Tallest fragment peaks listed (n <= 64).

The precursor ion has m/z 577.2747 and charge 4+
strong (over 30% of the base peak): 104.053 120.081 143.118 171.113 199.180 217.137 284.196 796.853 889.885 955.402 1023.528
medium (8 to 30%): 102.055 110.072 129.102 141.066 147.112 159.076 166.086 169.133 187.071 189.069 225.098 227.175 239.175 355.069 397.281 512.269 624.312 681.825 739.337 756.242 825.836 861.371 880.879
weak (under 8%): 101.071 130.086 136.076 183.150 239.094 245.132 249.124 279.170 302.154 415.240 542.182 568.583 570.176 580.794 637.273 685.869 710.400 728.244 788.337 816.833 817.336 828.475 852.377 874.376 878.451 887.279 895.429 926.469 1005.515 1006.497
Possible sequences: {"GIIIMGEDDDSHPSEMRLYK": 0.99}
Modified residues: none
Molecular formula: C98H156N26O34S2
Precursor error: -0.9 ppm
Cleavages seen: 14 of 19
Source protein: PITH domain-containing protein 1 (PITHD1, Q9GZP4)
Precursor neutral mass: 2305.070 Da
Residues whose order the peaks leave open: G1-I2, S14-E15, M16-Y19
Fragment ions: 147.112 y1+, 710.400 y5+, 926.469 y7+, 1023.528 y8+, 512.269 y8++, 580.794 y9++, 624.312 y10++, 681.825 y11++, 739.337 y12++, 796.853 y13++, 861.371 y14++, 889.885 y15++, 955.402 y16++, 637.273 y16+++, 171.113 b2+, 284.196 b3+, 397.281 b4+, 129.102 y1-H2O+, 130.086 y1-NH3+, 1005.515 y8-H2O+, 1006.497 y8-NH3+, 788.337 y13-NH3++, 880.879 y15-H2O++, 143.118 a2+, 159.076 int. GE-CO, 187.071 int. GE, 189.069 int. MG, 199.180 int. II-CO, 217.137 int. IM-CO, 225.098 int. SH, 227.175 int. II, 245.132 int. IM, 302.154 int. IMG, 415.240 int. IIMG, 102.055 imm. E, 104.053 imm. M, 110.072 imm. H, 136.076 imm. Y

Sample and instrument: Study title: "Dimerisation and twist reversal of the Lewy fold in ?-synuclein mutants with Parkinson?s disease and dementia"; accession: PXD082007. Source species: Homo sapiens. The sample: material: brain; extract: sarkosyl-insoluble fraction; method: label-free LC-MS/MS, Q Exactive Plus. The digest was prepared with trypsin. The experiment used HCD for fragmentation.